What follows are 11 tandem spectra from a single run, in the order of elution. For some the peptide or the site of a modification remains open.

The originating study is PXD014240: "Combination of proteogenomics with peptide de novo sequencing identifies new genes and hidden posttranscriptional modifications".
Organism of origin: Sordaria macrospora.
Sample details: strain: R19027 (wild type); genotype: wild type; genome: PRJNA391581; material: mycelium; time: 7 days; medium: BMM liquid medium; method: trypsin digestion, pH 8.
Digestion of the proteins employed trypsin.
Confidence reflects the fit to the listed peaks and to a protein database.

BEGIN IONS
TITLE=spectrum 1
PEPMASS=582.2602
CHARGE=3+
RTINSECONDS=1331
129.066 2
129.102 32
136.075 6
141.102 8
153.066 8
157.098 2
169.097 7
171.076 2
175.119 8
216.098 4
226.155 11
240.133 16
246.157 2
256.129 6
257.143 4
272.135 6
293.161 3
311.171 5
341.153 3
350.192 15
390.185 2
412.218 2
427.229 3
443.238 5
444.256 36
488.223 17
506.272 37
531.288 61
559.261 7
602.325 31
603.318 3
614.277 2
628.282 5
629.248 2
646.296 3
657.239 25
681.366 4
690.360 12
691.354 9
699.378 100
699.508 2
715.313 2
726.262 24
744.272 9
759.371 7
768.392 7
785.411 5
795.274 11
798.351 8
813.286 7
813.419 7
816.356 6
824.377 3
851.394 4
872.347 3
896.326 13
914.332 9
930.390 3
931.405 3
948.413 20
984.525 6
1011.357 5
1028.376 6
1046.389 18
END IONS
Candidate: RDS(ph)FASSTNPASPTAR
Reliability: confident, 98%
Explained peaks:
m/z 141.102: PA-CO internal
m/z 169.097: PA internal
m/z 175.119: y1
m/z 216.098: TN internal
m/z 246.157: y2
m/z 256.129: PAS internal
m/z 257.143: y5-H2O²⁺
m/z 272.135: b2
m/z 341.153: b3-H3PO4
m/z 350.192: y7²⁺
m/z 427.229: y4-NH3
m/z 444.256: y4
m/z 488.223: b4-H3PO4
m/z 531.288: y5
m/z 559.261: b5-H3PO4
m/z 602.325: y6
m/z 629.248: a5
m/z 646.296: b6-H3PO4
m/z 657.239: b5
m/z 681.366: y7-H2O
m/z 699.378: y7
m/z 726.262: b6-H2O
m/z 744.272: b6
m/z 813.286: b7-H2O
m/z 813.419: y8
m/z 914.332: b8-H2O
m/z 948.413: b9-H3PO4
m/z 1028.376: b9-H2O
m/z 1046.389: b9

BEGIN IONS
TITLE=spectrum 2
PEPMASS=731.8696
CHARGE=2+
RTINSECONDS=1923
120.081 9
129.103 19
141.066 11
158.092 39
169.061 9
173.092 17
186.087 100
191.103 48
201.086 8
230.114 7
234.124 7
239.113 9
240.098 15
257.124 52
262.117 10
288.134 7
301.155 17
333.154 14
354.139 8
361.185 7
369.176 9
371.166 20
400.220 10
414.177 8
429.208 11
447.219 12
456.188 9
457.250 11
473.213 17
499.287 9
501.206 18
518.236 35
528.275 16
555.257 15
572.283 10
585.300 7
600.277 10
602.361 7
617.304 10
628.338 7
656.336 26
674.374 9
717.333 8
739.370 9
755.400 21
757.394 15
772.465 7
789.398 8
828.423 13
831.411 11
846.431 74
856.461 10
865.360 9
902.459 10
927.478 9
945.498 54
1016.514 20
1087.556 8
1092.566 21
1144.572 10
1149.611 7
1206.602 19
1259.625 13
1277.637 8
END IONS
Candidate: NAANFVGDKVQGATA
Reliability: confident, 99%
Explained peaks:
m/z 120.081: imm(F)
m/z 158.092: a2
m/z 169.061: b2-NH3
m/z 173.092: y2-H2O
m/z 186.087: b2
m/z 191.103: y2
m/z 230.114: GAT internal
m/z 234.124: NF-CO internal
m/z 239.113: b3-H2O
m/z 240.098: b3-NH3
m/z 257.124: b3
m/z 262.117: NF internal
m/z 333.154: ANF internal
m/z 354.139: b4-NH3
m/z 361.185: NFV internal
m/z 371.166: b4
m/z 400.220: VGDK internal
m/z 429.208: y5-H2O
m/z 447.219: y5
m/z 501.206: b5-NH3
m/z 518.236: b5
m/z 528.275: y6-H2O
m/z 600.277: b6-NH3
m/z 617.304: b6
m/z 828.423: y9-H2O
m/z 846.431: y9
m/z 945.498: y10
m/z 1016.514: b10
m/z 1092.566: y11
m/z 1144.572: b11
m/z 1206.602: y12
m/z 1259.625: y13-H2O
m/z 1277.637: y13

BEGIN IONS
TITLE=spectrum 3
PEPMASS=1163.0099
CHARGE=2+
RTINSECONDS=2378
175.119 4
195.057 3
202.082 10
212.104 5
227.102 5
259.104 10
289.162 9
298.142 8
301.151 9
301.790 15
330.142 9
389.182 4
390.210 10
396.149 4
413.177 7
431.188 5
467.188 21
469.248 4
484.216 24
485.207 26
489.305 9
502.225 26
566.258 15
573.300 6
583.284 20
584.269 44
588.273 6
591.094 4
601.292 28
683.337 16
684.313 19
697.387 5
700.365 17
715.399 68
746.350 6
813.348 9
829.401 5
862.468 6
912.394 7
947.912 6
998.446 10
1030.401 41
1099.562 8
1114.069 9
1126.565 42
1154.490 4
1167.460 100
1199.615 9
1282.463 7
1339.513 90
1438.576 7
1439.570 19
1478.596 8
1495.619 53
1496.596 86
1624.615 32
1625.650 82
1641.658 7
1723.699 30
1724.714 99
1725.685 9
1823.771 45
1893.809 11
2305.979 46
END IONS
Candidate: NSGATAVVEGVGDHGC(cam)EYMTGGR selected as M+1
Reliability: confident, 99%
Explained peaks:
m/z 175.119: y1
m/z 202.082: b2
m/z 259.104: b3
m/z 289.162: y3
m/z 301.151: GATA internal
m/z 330.142: b4
m/z 390.210: y4
m/z 413.177: b5-H2O
m/z 431.188: b5
m/z 484.216: b6-H2O
m/z 485.207: b6-NH3
m/z 502.225: b6
m/z 573.300: a7
m/z 583.284: b7-H2O
m/z 584.269: b7-NH3
m/z 601.292: b7
m/z 683.337: b8-NH3
m/z 684.313: y6
m/z 700.365: b8
m/z 813.348: y7
m/z 829.401: b9
m/z 1030.401: y9
m/z 1167.460: y10
m/z 1339.513: y12
m/z 1438.576: y13
m/z 1439.570: y13 M+1
m/z 1478.596: y14-NH3
m/z 1495.619: y14
m/z 1723.699: y16
m/z 1724.714: y16 M+1
m/z 1893.809: y18

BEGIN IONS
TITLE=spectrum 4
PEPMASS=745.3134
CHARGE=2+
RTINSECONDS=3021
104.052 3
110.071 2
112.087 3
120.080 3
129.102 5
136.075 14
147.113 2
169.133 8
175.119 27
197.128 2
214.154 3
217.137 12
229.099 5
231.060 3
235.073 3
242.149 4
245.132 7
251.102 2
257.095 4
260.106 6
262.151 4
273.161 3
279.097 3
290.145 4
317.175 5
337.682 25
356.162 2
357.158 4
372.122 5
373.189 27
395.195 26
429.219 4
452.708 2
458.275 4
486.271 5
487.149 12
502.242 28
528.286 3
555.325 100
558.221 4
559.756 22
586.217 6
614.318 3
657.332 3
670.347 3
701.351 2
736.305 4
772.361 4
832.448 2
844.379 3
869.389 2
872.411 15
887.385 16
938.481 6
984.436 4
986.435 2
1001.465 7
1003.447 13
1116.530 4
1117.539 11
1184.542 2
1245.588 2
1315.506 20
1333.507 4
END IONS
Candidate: C(pyrocam)LDDVDDEVRDR
Reliability: likely, 75%
Explained peaks:
m/z 112.087: imm(R-NH3)
m/z 175.119: y1
m/z 229.099: a2
m/z 257.095: b2
m/z 290.145: y2
m/z 372.122: b3
m/z 395.195: y6²⁺
m/z 429.219: y3-NH3
m/z 452.708: y7²⁺
m/z 487.149: b4
m/z 502.242: y8²⁺
m/z 528.286: y4-NH3
m/z 558.221: a5
m/z 559.756: y9²⁺
m/z 586.217: b5
m/z 657.332: y5-NH3
m/z 736.305: parent-H2O²⁺
m/z 772.361: y6-NH3
m/z 887.385: y7-NH3
m/z 1315.506: b11

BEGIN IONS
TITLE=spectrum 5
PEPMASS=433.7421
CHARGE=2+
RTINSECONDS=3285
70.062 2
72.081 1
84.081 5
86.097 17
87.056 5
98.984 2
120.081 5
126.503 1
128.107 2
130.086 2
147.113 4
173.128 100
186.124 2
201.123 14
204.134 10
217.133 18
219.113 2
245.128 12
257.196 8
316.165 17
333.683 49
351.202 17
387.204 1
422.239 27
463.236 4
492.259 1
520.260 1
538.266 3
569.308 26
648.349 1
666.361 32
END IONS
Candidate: SLPFAFGK
Reliability: confident, 99%
Explained peaks:
m/z 84.081: imm(K-NH3)
m/z 86.097: imm(L/I)
m/z 120.081: imm(F)
m/z 130.086: y1-NH3
m/z 147.113: y1
m/z 173.128: a2
m/z 186.124: y2-H2O
m/z 201.123: b2
m/z 204.134: y2
m/z 217.133: PF-CO internal
m/z 219.113: FA internal
m/z 245.128: PF internal
m/z 316.165: PFA internal
m/z 333.683: y6²⁺
m/z 351.202: y3
m/z 422.239: y4
m/z 463.236: PFAF internal
m/z 569.308: y5
m/z 666.361: y6

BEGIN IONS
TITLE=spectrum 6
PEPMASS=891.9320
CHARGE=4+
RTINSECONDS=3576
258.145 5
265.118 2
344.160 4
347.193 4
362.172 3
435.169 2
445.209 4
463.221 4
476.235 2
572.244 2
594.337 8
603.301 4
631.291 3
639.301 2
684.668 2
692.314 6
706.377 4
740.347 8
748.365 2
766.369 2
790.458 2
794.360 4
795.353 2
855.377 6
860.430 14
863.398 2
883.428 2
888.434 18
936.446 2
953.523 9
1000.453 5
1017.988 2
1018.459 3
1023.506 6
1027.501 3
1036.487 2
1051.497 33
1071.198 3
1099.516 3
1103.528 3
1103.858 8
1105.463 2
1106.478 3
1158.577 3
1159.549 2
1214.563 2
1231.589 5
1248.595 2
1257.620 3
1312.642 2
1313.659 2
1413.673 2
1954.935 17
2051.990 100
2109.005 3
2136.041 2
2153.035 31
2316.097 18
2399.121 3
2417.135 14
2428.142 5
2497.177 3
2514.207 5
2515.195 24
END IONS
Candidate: SAVPRT(ph)PVYPTYTPPVRPAVTESYDTYEAEK
Reliability: possible, 45%
Alternative assignments: S(ph)AVPRTPVYPTYTPPVRPAVTESYDTYEAEK [possible, 45%]
Explained peaks for the first candidate:
m/z 258.145: b3
m/z 265.118: TY internal
m/z 344.160: YPT-H2O internal
m/z 347.193: y3
m/z 362.172: YPT internal
m/z 463.221: PTYT internal
m/z 476.235: y4
m/z 594.337: b6-H3PO4
m/z 639.301: y5
m/z 684.668: y18³⁺
m/z 692.314: b6
m/z 740.347: y6
m/z 790.458: b8-H3PO4
m/z 794.360: PRT(ph)PVY internal
m/z 855.377: y7
m/z 888.434: b8
m/z 953.523: b9-H3PO4
m/z 1017.988: y18-NH3²⁺
m/z 1023.506: a9
m/z 1051.497: b9
m/z 1105.463: y9
m/z 1231.589: b11-H2O
m/z 1248.595: y22-H2O²⁺
m/z 1954.935: y17
m/z 2051.990: y18
m/z 2153.035: y19
m/z 2316.097: y20
m/z 2399.121: y21-H2O
m/z 2417.135: y21
m/z 2497.177: y22-NH3
m/z 2514.207: y22

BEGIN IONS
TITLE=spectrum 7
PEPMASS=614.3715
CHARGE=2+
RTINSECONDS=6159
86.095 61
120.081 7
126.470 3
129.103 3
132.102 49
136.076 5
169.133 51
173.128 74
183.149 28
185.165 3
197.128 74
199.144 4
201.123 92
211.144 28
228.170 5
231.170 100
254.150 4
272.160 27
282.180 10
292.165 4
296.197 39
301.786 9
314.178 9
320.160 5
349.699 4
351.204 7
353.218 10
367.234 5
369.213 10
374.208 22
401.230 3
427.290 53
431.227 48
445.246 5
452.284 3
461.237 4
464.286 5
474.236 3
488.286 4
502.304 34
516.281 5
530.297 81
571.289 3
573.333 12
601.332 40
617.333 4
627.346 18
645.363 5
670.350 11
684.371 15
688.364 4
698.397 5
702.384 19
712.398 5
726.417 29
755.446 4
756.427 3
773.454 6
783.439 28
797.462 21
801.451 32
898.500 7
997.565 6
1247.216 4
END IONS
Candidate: SIAPIYGVPVVL
Reliability: confident, 99%
Explained peaks:
m/z 86.095: imm(L/I)
m/z 132.102: y1
m/z 136.076: imm(Y)
m/z 169.133: VP-CO internal
m/z 173.128: a2
m/z 183.149: PI-CO internal
m/z 197.128: VP internal
m/z 199.144: VV internal
m/z 201.123: b2
m/z 211.144: PI internal
m/z 231.170: y2
m/z 254.150: b3-H2O
m/z 272.160: b3
m/z 282.180: IAP internal
m/z 296.197: VPV internal
m/z 320.160: YGV internal
m/z 351.204: b4-H2O
m/z 353.218: GVPV internal
m/z 369.213: b4
m/z 374.208: PIY internal
m/z 427.290: y4
m/z 431.227: PIYG internal
m/z 445.246: APIY internal
m/z 464.286: b5-H2O
m/z 530.297: PIYGV internal
m/z 627.346: b6-H2O
m/z 645.363: b6
m/z 684.371: b7-H2O
m/z 702.384: b7
m/z 773.454: a8
m/z 783.439: b8-H2O
m/z 801.451: b8
m/z 898.500: b9
m/z 997.565: b10

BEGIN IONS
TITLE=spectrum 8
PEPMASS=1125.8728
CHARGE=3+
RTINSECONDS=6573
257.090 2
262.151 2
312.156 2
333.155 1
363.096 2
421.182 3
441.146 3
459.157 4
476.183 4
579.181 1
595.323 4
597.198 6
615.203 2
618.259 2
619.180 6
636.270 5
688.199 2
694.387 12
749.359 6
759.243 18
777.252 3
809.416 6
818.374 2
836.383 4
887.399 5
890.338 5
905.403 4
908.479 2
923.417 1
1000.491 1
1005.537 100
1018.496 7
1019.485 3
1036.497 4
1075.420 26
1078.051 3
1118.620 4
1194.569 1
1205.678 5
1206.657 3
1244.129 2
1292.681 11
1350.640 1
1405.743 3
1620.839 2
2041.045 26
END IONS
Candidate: C(pyrocam)ISDC(cam)SAINAFLPGHESQLSSIPVDVSFVSR
Reliability: likely, 70%
Explained peaks:
m/z 262.151: y2
m/z 312.156: PVD internal
m/z 333.155: NAF internal
m/z 363.096: SDC(cam) internal
m/z 421.182: PGHE internal
m/z 441.146: b4-H2O
m/z 459.157: b4
m/z 476.183: ISDC(cam) internal
m/z 595.323: y5
m/z 619.180: b5
m/z 636.270: PGHESQ internal
m/z 688.199: b6-H2O
m/z 694.387: y6
m/z 759.243: b7-H2O
m/z 777.252: b7
m/z 809.416: y7
m/z 890.338: b8
m/z 908.479: y8
m/z 1005.537: y9
m/z 1075.420: b10
m/z 1118.620: y10
m/z 1292.681: y12
m/z 1405.743: y13
m/z 1620.839: y15
m/z 2041.045: y19

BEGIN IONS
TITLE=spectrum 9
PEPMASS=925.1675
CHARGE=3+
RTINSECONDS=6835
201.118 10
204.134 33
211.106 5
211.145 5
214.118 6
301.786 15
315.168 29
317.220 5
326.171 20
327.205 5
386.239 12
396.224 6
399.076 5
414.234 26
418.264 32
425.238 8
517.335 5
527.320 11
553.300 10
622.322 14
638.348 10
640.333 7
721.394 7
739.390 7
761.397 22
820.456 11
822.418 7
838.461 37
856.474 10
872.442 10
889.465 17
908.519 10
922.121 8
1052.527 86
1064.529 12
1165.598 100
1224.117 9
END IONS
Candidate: SLNVLETVPIDLNSILYQN(deam)EVTIGK
Reliability: probable, 95%
Explained peaks:
m/z 204.134: y2
m/z 211.145: PI internal
m/z 214.118: NV internal
m/z 315.168: b3
m/z 317.220: y3
m/z 326.171: PID internal
m/z 327.205: LNV internal
m/z 386.239: a4
m/z 396.224: b4-H2O
m/z 414.234: b4
m/z 418.264: y4
m/z 425.238: VPID internal
m/z 517.335: y5
m/z 527.320: b5
m/z 553.300: PIDLN internal
m/z 638.348: b6-H2O
m/z 640.333: PIDLNS internal
m/z 739.390: b7-H2O
m/z 761.397: y7
m/z 838.461: b8-H2O
m/z 856.474: b8
m/z 872.442: y8-NH3
m/z 889.465: y8
m/z 1052.527: y9
m/z 1165.598: y10

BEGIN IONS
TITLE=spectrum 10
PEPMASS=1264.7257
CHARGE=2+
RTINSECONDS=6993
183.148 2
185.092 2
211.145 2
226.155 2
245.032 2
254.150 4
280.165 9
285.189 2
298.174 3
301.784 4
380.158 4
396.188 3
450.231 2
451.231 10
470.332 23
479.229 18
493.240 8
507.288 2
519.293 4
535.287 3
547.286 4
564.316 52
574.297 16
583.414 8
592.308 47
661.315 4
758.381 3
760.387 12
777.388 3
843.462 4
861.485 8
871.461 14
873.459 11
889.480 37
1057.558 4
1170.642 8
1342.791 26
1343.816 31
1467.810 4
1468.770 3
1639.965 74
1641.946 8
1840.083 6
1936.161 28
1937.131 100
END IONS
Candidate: GPVD(-h2o)GAIPSIPSIPISYAEVLPILK
Reliability: unlikely, 35%
Explained peaks:
m/z 183.148: IP-CO internal
m/z 185.092: PS internal
m/z 211.145: IP internal
m/z 226.155: a3
m/z 254.150: b3
m/z 280.165: IPS-H2O internal
m/z 298.174: IPS internal
m/z 451.231: a6
m/z 470.332: y4
m/z 479.229: b6
m/z 535.287: PVD(-h2o)GAI internal
m/z 564.316: a7
m/z 574.297: b7-H2O
m/z 583.414: y5
m/z 592.308: b7
m/z 661.315: PISYAE internal
m/z 758.381: b9-H2O
m/z 861.485: a10
m/z 871.461: b10-H2O
m/z 889.480: b10
m/z 1342.791: y12
m/z 1639.965: y15
m/z 1840.083: y17
m/z 1937.131: y18

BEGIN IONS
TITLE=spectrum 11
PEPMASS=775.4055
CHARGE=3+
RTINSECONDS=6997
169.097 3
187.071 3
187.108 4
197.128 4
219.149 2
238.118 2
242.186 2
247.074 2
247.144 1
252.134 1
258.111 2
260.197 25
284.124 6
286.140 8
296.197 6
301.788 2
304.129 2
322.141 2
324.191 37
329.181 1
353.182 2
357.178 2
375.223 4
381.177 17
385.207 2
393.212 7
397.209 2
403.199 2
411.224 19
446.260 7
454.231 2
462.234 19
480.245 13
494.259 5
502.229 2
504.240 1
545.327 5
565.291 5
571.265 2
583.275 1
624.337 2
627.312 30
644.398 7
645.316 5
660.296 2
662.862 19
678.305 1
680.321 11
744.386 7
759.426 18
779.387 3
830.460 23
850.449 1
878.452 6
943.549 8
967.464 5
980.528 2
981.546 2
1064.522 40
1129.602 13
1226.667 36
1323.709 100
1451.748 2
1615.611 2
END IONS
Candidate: (pyro)-EIVSSFVEGAPPGELADVVADIK
Reliability: likely, 75%
Explained peaks:
m/z 169.097: AP internal
m/z 187.071: EG internal
m/z 187.108: VS internal
m/z 197.128: a2
m/z 219.149: FV-CO internal
m/z 242.186: y2-H2O
m/z 247.144: FV internal
m/z 252.134: PPG internal
m/z 258.111: EGA internal
m/z 260.197: y2
m/z 284.124: PGE internal
m/z 286.140: VEG internal
m/z 296.197: a3
m/z 304.129: SSF-H2O internal
m/z 322.141: SSF internal
m/z 324.191: b3
m/z 357.178: VEGA internal
m/z 375.223: y3
m/z 381.177: PPGE internal
m/z 385.207: ADVV internal
m/z 393.212: b4-H2O
m/z 397.209: PGEL internal
m/z 411.224: b4
m/z 446.260: y4
m/z 480.245: b5-H2O
m/z 494.259: PPGEL internal
m/z 545.327: y5
m/z 583.275: PGELAD internal
m/z 627.312: b6-H2O
m/z 644.398: y6
m/z 645.316: b6
m/z 744.386: b7
m/z 759.426: y7
m/z 830.460: y8
m/z 943.549: y9
m/z 1129.602: y11
m/z 1226.667: y12
m/z 1323.709: y13